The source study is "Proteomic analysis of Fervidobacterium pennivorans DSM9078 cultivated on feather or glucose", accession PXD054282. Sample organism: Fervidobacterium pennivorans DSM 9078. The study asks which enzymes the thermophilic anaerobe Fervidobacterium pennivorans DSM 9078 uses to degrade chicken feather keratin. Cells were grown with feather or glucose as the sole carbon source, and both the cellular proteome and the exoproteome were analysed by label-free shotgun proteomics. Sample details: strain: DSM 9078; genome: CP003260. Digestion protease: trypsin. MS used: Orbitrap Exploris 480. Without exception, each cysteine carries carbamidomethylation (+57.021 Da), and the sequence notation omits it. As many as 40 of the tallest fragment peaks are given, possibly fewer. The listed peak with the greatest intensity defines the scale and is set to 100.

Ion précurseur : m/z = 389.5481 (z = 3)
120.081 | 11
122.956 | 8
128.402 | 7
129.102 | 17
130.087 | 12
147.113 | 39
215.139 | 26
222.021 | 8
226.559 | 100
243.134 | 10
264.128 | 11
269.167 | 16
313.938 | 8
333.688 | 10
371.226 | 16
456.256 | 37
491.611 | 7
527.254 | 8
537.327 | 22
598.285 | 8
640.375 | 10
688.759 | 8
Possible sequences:
* RGIEIAHNEK, probability 0.90
Modified residues: none; Monoisotopic mass: 1165.6204 Da; Matched intensity: 35%; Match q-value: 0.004; From protein: Amino acid/amide ABC transporter substrate-binding protein, HAAT family (Ferpe_1258, H9UCU5); Residues: 46-55; Order not fixed by the main ion series: R1-E4, H7-E9
Peak labels:
147.113	y1
527.254	y4
264.128	y4++
598.285	y5
456.256	b4
640.375	b6
129.102	y1-H2O
130.087	y1-NH3